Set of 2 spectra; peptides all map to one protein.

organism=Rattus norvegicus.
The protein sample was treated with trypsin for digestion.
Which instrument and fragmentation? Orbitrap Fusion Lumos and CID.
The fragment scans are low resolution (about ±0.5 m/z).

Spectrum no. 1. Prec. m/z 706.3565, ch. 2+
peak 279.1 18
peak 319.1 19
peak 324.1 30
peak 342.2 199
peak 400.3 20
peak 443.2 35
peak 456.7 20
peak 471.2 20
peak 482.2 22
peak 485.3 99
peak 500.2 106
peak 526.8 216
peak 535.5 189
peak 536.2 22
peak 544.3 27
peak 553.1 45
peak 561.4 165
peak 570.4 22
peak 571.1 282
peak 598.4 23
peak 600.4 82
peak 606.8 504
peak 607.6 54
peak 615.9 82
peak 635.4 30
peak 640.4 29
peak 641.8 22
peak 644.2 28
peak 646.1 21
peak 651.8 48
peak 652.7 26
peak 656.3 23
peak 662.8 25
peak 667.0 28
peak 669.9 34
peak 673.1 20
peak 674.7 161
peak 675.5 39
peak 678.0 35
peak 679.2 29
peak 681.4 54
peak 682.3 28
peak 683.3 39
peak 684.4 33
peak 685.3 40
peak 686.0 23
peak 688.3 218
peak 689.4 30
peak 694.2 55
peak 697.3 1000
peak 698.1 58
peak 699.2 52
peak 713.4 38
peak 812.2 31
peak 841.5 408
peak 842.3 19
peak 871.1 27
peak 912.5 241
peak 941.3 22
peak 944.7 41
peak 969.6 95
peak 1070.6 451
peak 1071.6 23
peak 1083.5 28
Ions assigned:
ion	m/z
y(2)-H2O+	324.1
y(2)+	342.2
b(2)+	400.3
y(3)+	443.2
b(3)+	471.2
y(4)-H2O+	482.2
y(4)+	500.2
y(5)+	571.1
b(4)+	600.4
parent-H2O++	697.3
b(5)+	713.4
b(6)+	841.5
b(6)+ 13C	842.3
b(7)+	912.5
b(8)+	969.6
b(9)+	1070.6
b(9)+ 13C	1071.6
y(10)+	1083.5
Possible peptides: {"[+229.1629]-VAAELQAGTC[+57.0215]Y": 0.99}

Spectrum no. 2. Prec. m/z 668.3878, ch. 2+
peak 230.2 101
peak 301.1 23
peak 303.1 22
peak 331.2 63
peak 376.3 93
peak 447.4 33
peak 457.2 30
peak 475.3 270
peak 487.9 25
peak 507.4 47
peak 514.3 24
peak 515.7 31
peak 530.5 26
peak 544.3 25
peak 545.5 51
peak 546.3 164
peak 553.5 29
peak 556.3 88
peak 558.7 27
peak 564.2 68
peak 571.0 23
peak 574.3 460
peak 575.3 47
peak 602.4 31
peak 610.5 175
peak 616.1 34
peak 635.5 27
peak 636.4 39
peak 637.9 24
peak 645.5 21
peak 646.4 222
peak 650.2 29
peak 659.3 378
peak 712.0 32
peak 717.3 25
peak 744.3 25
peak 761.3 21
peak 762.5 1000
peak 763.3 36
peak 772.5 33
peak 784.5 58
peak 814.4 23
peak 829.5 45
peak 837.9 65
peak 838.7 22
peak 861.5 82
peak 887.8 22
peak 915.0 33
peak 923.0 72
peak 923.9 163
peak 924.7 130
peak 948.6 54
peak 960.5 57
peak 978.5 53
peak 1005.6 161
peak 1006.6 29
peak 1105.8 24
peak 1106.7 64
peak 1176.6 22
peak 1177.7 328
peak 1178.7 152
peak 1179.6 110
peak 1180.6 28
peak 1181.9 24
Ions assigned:
ion	m/z
a(1)+	303.1
b(1)+	331.2
y(1)+	376.3
b(3)-H2O+	457.2
b(3)+	475.3
y(2)+	507.4
y(3)-H2O+ or a(4)+	546.3
b(4)-H2O+	556.3
y(3)+	564.2
b(4)+	574.3
b(4)+ 13C	575.3
parent-H2O++	659.3
y(5)+	762.5
y(5)+ 13C	763.3
b(6)+	772.5
b(7)+	829.5
y(6)+	861.5
y(7)+	948.6
b(8)+	960.5
y(8)+	1005.6
y(8)+ 13C	1006.6
Possible peptides: {"[+229.1629]-TGSVPTGMK[+229.1629]": 0.99}

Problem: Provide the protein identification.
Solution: 4-trimethylaminobutyraldehyde dehydrogenase (Aldh9a1, Q9JLJ3).

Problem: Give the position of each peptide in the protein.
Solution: TGSVPTGMK (231-239), VAAELQAGTCY (434-444).

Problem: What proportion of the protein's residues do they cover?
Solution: 20 of 494 amino acid residues (4%).